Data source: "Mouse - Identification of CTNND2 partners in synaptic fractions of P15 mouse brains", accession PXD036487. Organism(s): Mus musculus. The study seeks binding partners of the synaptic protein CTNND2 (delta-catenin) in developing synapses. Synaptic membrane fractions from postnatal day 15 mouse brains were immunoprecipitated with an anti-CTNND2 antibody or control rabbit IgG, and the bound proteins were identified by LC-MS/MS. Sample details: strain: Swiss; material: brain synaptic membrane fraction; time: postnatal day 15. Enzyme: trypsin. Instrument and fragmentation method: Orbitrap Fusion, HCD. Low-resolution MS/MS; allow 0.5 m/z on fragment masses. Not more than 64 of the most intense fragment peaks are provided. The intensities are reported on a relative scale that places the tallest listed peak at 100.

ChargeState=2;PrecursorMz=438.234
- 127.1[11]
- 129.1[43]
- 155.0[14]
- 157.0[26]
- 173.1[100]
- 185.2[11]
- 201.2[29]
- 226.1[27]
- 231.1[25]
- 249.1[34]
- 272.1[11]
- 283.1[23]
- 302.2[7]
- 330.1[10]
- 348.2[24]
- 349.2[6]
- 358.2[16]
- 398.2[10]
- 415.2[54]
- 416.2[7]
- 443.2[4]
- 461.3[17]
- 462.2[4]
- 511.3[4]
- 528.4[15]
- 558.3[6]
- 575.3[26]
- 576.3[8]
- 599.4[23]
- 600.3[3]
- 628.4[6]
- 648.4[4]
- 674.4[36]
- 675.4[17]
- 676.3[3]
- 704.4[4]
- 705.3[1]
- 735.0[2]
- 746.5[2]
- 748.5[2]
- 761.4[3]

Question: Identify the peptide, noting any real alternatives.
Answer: EFALGPKN, probability 0.99

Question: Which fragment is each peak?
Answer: 249.1 [a2]; 330.1 [b3-H2O]; 348.2 [b3]; 358.2 [y3]; 398.2 [y4-NH3]; 415.2 [y4]; 416.2 [y4 isotope]; 443.2 [b4-H2O]; 461.3 [b4]; 462.2 [b4 isotope]; 511.3 [y5-NH3]; 528.4 [y5]; 599.4 [y6]; 600.3 [y6 isotope]; 746.5 [y7]

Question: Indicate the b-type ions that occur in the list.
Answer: b3 and b4.

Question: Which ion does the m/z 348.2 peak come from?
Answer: The annotation at m/z 348.2 is b3, which stands for the first 3 residues (EFA), charge 1+.

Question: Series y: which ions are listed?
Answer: y3, y4, y5, y6 and y7.